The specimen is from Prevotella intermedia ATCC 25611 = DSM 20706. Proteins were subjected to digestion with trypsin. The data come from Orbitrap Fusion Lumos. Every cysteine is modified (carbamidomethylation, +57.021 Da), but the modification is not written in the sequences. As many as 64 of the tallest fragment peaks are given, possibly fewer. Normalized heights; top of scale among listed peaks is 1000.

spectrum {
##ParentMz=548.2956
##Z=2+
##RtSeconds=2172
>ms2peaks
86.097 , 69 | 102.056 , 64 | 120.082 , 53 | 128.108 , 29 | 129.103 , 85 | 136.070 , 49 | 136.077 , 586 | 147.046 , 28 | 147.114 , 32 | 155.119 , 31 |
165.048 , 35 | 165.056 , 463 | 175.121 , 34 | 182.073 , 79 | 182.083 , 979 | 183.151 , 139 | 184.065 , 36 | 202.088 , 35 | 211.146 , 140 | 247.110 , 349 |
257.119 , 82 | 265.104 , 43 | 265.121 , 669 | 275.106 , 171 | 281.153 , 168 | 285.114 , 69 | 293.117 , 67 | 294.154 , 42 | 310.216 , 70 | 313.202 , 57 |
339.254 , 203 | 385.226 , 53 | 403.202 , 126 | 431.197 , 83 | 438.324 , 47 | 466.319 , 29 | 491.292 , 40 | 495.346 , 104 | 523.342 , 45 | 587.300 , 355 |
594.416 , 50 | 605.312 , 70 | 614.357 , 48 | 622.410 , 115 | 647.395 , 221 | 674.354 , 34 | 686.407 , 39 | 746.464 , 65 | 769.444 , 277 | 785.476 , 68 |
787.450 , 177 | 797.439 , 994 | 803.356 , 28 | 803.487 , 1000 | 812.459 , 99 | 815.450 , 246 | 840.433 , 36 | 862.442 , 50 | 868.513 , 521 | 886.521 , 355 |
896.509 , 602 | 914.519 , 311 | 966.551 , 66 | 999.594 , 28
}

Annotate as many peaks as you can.
mz,ion
182.083,y1+
281.153,y2+
491.292,y4+
647.395,y5+
746.464,y6+
803.487,y7+
966.551,y8+
293.117,b2+
605.312,b5+
815.450,b7+
914.519,b8+
275.106,b2-H2O+
431.197,b4-H2O+
587.300,b5-H2O+
294.154,b5-H2O++
797.439,b7-H2O+
896.509,b8-H2O+
102.056,a1+
265.121,a2+
787.450,a7+
886.521,a8+
183.151,int(PL-CO)
211.146,int(PL)
310.216,int(PLV)
313.202,int(GVR)
466.319,int(VRPL)
86.097,imm. L/I
136.077,imm. Y

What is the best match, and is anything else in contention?
  EYGVRPLVY, probability 0.99

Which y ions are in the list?
y1, y2, y4, y5, y6, y7 and y8.

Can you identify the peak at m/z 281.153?
The peak at m/z 281.153 is assigned to y2+, which represents the last 2 residues (VY), charge 1+.

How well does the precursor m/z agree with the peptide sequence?
The error is +0.5 ppm relative to the theoretical m/z of 548.2953.

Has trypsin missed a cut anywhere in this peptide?
None present.